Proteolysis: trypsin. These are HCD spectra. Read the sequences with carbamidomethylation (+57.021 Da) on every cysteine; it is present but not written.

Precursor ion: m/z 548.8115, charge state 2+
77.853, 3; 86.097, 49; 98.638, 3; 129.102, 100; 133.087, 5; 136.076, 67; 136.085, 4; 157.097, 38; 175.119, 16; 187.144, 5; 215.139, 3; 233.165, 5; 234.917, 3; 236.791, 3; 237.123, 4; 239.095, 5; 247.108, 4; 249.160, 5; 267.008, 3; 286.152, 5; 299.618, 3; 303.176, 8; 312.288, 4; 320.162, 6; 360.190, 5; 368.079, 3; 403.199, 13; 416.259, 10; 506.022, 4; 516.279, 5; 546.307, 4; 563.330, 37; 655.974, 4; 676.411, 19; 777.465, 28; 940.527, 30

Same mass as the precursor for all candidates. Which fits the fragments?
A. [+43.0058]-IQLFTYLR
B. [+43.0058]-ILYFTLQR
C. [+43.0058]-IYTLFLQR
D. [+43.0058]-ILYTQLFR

Choice C, [+43.0058]-IYTLFLQR. Matched fragment ions of the b and y series: 3 for A, 5 for B, 9 for C and 4 for D.

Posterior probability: 99%
Peak labels: 86.097 imm. L/I; 129.102 a1+; 136.076 imm. Y; 157.097 b1+; 175.119 y1+; 187.144 int(TL-CO); 215.139 int(TL); 286.152 y2-NH3+; 303.176 y2+; 320.162 b2+; 403.199 b3-H2O+; 416.259 y3+; 516.279 b4-H2O+; 546.307 y4-NH3+; 563.330 y4+; 676.411 y5+; 777.465 y6+; 940.527 y7+